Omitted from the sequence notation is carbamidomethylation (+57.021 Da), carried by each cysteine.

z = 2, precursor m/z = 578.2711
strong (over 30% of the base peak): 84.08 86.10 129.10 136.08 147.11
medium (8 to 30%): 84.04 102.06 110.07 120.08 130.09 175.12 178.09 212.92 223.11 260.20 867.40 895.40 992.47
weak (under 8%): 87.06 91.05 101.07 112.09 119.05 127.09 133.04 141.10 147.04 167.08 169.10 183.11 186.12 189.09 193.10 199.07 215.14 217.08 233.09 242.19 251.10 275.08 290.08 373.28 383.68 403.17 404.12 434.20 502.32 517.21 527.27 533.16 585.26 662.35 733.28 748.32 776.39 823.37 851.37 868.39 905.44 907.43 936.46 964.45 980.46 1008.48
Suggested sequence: YSENCELLK
Confidence: very high
Next best: n/a
Modifications: only the fixed ones
Theoretical neutral mass: 1154.5278 Da
Precursor error: -0.1 ppm
Matched intensity: 70%
Bonds covered: 8 of 8
Protein: Alanine--glyoxylate aminotransferase (DPMN_090540, A0A9D4KY91)
Position in protein: 307-315
Taxon: Dreissena polymorpha
Residues whose order the peaks leave open: none
Annotation:
imm. Y: 136.08
imm. L/I: 86.10
y1-H2O: 129.10
imm. K-NH3: 84.08
y1: 147.11
y1-NH3: 130.09
a2: 223.11
y2: 260.20
y8: 992.47
imm. E-H2O: 84.04
imm. E: 102.06
y7: 905.44
y6: 776.39
b2: 251.10
ENC internal: 404.12
b2-H2O: 233.09
CEL internal: 403.17
y5: 662.35
NC internal: 275.08
CE internal: 290.08
SE-H2O internal: 199.07
SE-CO internal: 189.09
y3: 373.28
y4: 502.32
ENCE internal: 533.16
y2-H2O: 242.19
SE internal: 217.08
imm. N: 87.06
imm. C(cam): 133.04

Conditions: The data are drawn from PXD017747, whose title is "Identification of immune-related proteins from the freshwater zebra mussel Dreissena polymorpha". The sample comes from Dreissena polymorpha. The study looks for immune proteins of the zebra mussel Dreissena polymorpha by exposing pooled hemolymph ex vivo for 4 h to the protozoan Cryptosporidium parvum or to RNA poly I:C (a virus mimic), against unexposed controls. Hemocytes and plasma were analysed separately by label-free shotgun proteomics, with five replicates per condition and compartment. Digested with trypsin. Spectra were acquired on Q Exactive HF.